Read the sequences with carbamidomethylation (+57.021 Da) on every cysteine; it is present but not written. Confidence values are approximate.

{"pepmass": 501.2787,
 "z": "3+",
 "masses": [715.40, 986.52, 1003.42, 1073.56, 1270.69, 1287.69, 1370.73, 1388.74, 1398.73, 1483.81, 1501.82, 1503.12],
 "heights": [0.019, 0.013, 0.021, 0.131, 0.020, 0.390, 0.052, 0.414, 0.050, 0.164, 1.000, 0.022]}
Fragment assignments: 715.40 (y7) | 986.52 (y9) | 1073.56 (y10) | 1287.69 (y11) | 1388.74 (y12) | 1370.73 (y12-18) | 1501.82 (parent)
Best match: LTK(hib)SDRPELTGAK
Assignment confidence: 0.40
Neutral mass: 1500.814 Da

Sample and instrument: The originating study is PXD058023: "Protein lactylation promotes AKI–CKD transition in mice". The analysed material came from Mus musculus. Experimental condition: material: kidney. Proteins were digested with trypsin. Instrument | timsTOF Pro. Multiply charged fragments may be listed at their singly charged m/z, since the data were charge-deconvoluted.